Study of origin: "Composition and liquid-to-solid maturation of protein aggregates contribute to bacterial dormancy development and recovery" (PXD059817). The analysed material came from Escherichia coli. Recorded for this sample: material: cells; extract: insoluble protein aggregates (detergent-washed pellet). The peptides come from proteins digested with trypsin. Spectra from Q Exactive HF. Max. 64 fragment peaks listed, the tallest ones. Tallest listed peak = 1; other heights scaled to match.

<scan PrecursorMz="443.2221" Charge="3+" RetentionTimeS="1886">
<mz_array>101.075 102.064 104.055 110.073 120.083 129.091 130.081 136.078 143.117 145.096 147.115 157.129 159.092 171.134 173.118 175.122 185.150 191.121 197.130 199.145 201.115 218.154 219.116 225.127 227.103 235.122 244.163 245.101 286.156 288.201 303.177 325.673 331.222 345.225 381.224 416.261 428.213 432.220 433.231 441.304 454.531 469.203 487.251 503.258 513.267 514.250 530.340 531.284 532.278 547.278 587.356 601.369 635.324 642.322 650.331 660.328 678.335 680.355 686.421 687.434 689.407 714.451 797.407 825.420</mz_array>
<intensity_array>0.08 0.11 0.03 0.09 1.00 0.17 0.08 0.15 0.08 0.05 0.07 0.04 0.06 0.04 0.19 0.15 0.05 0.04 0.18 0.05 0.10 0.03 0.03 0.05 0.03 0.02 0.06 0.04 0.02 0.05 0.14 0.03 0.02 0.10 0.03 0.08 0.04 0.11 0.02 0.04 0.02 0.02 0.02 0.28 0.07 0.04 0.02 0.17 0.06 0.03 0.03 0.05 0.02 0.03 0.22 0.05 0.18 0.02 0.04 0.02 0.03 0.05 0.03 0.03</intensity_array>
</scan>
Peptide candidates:
* RWSTFFAEQR 99%
Modifications: none | Precursor mass error: -1.8 ppm | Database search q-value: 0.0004 | Species: Escherichia coli | Order not fixed by the main ion series: R1-T4
Fragment assignments:
120.083 imm F
159.092 imm W
175.122 y1
191.121 internal FA-CO
219.116 internal FA
286.156 y2-NH3
303.177 y2
325.673 y5^2+
432.220 y3
503.258 y4
513.267 b4-H2O
514.250 b4-NH3
650.331 y5
660.328 b5-H2O
678.335 b5
797.407 y6
825.420 b6